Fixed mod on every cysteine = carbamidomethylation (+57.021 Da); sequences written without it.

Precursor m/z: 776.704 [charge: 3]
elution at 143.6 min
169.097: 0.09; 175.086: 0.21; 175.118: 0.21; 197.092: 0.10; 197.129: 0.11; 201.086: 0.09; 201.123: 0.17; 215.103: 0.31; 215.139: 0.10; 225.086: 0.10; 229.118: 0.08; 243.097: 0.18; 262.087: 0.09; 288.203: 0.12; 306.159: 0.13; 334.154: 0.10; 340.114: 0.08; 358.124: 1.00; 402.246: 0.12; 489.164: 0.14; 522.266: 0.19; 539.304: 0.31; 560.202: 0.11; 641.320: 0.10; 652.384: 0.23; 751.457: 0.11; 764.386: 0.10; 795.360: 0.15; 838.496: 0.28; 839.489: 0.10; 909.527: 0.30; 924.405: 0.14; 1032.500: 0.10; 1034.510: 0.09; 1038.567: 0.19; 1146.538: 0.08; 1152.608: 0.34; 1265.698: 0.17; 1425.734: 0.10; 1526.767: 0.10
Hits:
  [+42.0106]-AEDMAELTCLNEASVLHNLR - 85%
Mods: acetylation on the N-terminus
Bonds covered: 17 of 19
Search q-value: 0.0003
Protein match: Myosin-14 (Myh14, Q6URW6)
What each peak is: y(1) +R (175.118); y(2) +L (288.203); y(3) +N (402.246); y(4) +H (539.304); y(5) +L (652.384); y(6) +V (751.457); y(7) +S (838.496); y(8) +A (909.527); y(9) +E (1038.567); y(10) +N (1152.608); y(11) +L (1265.698); y(12) +C (1425.734); y(13) +T (1526.767); b(2) +[+42.0106]-AE (243.097); b(3) +D (358.124); b(4) +M (489.164); b(5) +A (560.202); b(2)-H2O (225.086); b(3)-H2O (340.114); a(2) (215.103); int. LT-H2O (197.129); int. AE (201.086); int. LT (215.139); int. TC (262.087)

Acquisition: The origin of the sample is Mus musculus. Sample details: material: whole brain lysate immunoprecipitate; treatment: control IgG IP; extract: gel plug in-gel tryptic digest. Proteins were proteolysed with trypsin. Run on Q Exactive Plus, fragmented with HCD.